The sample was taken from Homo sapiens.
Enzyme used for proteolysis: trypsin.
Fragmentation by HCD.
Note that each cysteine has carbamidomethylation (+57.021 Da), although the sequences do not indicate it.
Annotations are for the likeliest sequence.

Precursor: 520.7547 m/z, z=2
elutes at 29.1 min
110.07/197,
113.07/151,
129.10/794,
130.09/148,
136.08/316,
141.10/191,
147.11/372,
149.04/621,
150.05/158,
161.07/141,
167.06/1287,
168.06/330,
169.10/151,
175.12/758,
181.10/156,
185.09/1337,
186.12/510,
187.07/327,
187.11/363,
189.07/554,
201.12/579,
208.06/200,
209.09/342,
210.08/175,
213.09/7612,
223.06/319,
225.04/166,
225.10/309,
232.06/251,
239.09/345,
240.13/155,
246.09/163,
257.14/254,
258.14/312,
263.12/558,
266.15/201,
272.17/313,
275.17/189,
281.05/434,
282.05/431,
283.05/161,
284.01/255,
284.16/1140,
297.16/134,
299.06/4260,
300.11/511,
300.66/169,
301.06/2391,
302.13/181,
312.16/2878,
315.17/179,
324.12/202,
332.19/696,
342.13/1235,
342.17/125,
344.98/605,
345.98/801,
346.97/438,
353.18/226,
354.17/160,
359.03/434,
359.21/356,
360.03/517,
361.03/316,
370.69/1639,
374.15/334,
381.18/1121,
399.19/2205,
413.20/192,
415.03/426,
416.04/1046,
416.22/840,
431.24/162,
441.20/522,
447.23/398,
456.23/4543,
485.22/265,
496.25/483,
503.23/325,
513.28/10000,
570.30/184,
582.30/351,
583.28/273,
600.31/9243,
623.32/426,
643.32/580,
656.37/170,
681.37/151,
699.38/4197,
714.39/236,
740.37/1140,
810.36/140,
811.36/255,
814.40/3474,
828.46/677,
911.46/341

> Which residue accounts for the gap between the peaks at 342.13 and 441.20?
Spacing 99.07 -> valine (V), residue mass 99.07.

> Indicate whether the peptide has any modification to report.
Yes: acetylation on the N-terminus.

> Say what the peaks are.
y(1)	175.12
y(3)	359.21
y(4)	416.22
y(5)	513.28
y(5)++	257.14
y(6)	600.31
y(6)++	300.66
y(7)	699.38
y(8)	814.40
y(9)	911.46
y(9)++	456.23
b(3)	342.13
b(4)	441.20
y(5)-NH3	496.25
y(6)-H2O	582.30
y(6)-NH3	583.28
y(7)-H2O	681.37
y(9)-H2O++	447.23
b(2)-H2O	209.09
b(3)-H2O	324.12
a(4)	413.20
internal VS-H2O	169.10
internal SP	185.09
internal VS	187.11
internal PD	213.09
internal VSP-H2O	266.15
internal VSP	284.16
internal DVS	302.13
internal PDV	312.16
internal PDVS	399.19

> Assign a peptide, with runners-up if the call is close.
[Acetyl]-SPDVSPGPSR
Assignment confidence: 0.99
Could also be: -

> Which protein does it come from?
E3 ubiquitin-protein ligase TRIM35 (TRIM35, Q9UPQ4), residues 4 to 13.

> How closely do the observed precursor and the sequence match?
The m/z calculates to 520.7540, so the error is +1.4 ppm.

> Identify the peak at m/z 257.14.
mz=257.14; ion=y(5)++; description=the last 5 residues (PGPSR), charge 2+